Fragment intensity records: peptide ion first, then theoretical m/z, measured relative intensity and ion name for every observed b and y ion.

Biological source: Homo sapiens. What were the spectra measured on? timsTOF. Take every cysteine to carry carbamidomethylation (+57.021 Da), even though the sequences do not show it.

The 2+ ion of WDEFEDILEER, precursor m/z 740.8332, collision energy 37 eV
peak 175.119 / 95 [y1]
peak 302.114 / 100 [b2]
peak 304.162 / 79 [y2]
peak 431.156 / 63 [b3]
peak 433.204 / 74 [y3]
peak 546.288 / 67 [y4]
peak 578.225 / 54 [b4]
peak 659.372 / 38 [y5]
peak 774.399 / 92 [y6]
peak 822.294 / 31 [b6]
peak 903.442 / 61 [y7]
peak 935.378 / 50 [b7]
peak 1050.510 / 45 [y8]
peak 1179.553 / 64 [y9]

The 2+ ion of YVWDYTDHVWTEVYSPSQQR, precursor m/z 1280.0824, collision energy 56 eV
peak 702.353 / 12 [y6]
peak 865.416 / 72 [y7]
peak 964.485 / 73 [y8]
peak 1093.527 / 100 [y9]
peak 1179.510 / 20 [b9]

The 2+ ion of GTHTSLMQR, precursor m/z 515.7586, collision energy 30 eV
peak 296.135 / 23 [b3]
peak 397.183 / 40 [b4]
peak 434.218 / 24 [y3]
peak 547.302 / 19 [y4]
peak 597.299 / 15 [b6]
peak 634.334 / 100 [y5]
peak 728.340 / 42 [b7]
peak 735.382 / 79 [y6]
peak 872.441 / 11 [y7]

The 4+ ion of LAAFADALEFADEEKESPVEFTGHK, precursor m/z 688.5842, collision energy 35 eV
peak 256.166 / 58 [b3]
peak 341.193 / 22 [y3]
peak 403.234 / 50 [b4]
peak 442.241 / 53 [y4]
peak 589.298 / 63 [b6]
peak 589.309 / 100 [y5]
peak 629.825 / 71 [y11(2+)]
peak 660.335 / 44 [b7]
peak 718.352 / 60 [y6]
peak 773.419 / 66 [b8]
peak 816.381 / 55 [y14(2+)]
peak 817.420 / 21 [y7]
peak 851.900 / 50 [y15(2+)]
peak 902.462 / 32 [b9]
peak 914.473 / 36 [y8]
peak 925.434 / 55 [y16(2+)]
peak 989.955 / 85 [y17(2+)]
peak 1001.505 / 36 [y9]
peak 1046.497 / 78 [y18(2+)]
peak 1082.010 / 50 [b20(2+)]
peak 1130.548 / 26 [y10]
peak 1139.529 / 45 [y20(2+)]
peak 1175.048 / 43 [y21(2+)]
peak 1235.594 / 24 [b12]

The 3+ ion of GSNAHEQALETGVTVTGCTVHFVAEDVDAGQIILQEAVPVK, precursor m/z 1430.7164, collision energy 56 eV
peak 343.234 / 38 [y3]
peak 442.302 / 100 [y4]
peak 467.200 / 36 [b5]
peak 795.338 / 97 [b8]
peak 1398.715 / 95 [y26(2+)]

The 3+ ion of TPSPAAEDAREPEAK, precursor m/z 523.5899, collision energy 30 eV
peak 286.140 / 65 [b3]
peak 558.270 / 75 [y10(2+)]
peak 573.288 / 13 [y5]
peak 593.789 / 53 [y11(2+)]
peak 642.315 / 100 [y12(2+)]
peak 685.831 / 36 [y13(2+)]
peak 734.357 / 29 [y14(2+)]
peak 840.373 / 28 [b9]
peak 915.453 / 17 [y8]
peak 1044.496 / 10 [y9]
peak 1115.533 / 22 [y10]
peak 1186.570 / 32 [y11]

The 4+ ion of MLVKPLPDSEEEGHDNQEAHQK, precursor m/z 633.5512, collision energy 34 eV
peak 275.171 / 78 [y2]
peak 412.230 / 49 [y3]
peak 483.267 / 63 [y4]
peak 569.348 / 27 [b5]
peak 612.310 / 48 [y5]
peak 646.784 / 78 [y11(2+)]
peak 682.432 / 48 [b6]
peak 775.827 / 86 [y13(2+)]
peak 819.343 / 16 [y14(2+)]
peak 925.383 / 100 [y16(2+)]

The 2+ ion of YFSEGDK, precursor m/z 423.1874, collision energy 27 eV
peak 319.161 / 66 [y3]
peak 448.204 / 100 [y4]
peak 527.214 / 51 [b4]
peak 535.236 / 49 [y5]
peak 682.304 / 40 [y6]

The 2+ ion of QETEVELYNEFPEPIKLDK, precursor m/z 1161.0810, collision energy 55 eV
peak 375.224 / 93 [y3]
peak 488.199 / 100 [b4]
peak 503.319 / 93 [y4]
peak 587.267 / 71 [b5]
peak 616.403 / 59 [y5]
peak 713.456 / 80 [y6]
peak 716.310 / 89 [b6]
peak 829.394 / 89 [b7]
peak 939.551 / 72 [y8]
peak 1086.619 / 92 [y9]
peak 1235.543 / 87 [b10]
peak 1605.852 / 64 [y13]